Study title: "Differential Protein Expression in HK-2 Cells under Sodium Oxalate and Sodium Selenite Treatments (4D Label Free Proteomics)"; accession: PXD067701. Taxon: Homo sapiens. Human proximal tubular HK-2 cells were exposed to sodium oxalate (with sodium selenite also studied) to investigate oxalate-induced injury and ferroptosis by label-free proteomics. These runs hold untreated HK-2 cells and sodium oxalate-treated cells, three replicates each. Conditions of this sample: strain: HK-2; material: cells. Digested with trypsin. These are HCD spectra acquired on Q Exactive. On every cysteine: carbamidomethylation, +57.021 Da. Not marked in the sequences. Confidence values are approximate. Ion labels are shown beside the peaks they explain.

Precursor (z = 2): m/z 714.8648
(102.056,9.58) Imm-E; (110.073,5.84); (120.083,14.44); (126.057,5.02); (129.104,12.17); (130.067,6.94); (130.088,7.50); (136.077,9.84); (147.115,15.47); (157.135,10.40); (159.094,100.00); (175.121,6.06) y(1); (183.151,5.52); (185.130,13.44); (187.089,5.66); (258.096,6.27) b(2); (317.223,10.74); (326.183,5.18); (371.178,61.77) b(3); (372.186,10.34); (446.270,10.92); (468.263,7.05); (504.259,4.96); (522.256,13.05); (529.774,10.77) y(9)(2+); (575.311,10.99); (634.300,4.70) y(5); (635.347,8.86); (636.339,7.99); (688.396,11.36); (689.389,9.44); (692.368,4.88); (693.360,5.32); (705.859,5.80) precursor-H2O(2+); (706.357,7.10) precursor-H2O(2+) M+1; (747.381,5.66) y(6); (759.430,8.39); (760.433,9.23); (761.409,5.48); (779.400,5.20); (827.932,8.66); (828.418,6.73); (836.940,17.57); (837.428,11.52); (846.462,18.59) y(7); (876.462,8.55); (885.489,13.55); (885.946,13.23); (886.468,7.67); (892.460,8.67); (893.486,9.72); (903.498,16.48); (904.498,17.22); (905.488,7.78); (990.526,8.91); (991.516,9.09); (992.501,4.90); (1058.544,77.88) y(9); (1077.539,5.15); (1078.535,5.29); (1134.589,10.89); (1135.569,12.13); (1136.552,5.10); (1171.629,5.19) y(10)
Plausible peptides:
1) CPIPDVLCELGR - firm, 99%
Mods: only the fixed ones
Monoisotopic mass: 1427.6901 Da
Cleavages seen: 6 of 11
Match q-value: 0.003
Protein: Peroxisomal bifunctional enzyme (EHHADH, Q08426)
Position in protein: 559-570
Measured neutral mass: 1427.715 Da
Specificity: one end was not made by the enzyme
Stretches of unproven order: C1-P2, P4-D5, C8-G11